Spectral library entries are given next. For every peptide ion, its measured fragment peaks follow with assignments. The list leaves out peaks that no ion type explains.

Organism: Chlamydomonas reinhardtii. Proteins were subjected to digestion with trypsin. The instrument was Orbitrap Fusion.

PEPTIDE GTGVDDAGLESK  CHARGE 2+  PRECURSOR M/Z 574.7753
129.1021 32 y1-H2O
131.0815 30 a2
198.0871 35 b3-H2O
234.1448 26 y2
287.1713 39 a4
315.1662 18 b4
533.2925 42 y5
565.7682 22 prec-H2O 2+
604.3291 23 y6
719.3558 36 y7
834.3851 100 y8
933.4479 18 y9
990.4740 65 y10
Chance of being right: 99%

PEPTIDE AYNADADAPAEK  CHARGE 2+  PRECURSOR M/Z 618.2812
136.0755 44 Y immonium
158.0923 17 int(NA-CO)
186.0872 17 int(NA)
207.1126 100 a2
235.1077 35 b2
298.1393 14 int(PAE)
347.1921 12 y3
349.1503 30 b3
444.2442 69 y4
515.2815 28 y5
630.3085 23 y6
701.3458 40 y7
816.3737 67 y8
887.4103 40 y9
984.4254 13 y10-NH3
1001.4547 45 y10
Chance of being right: 99%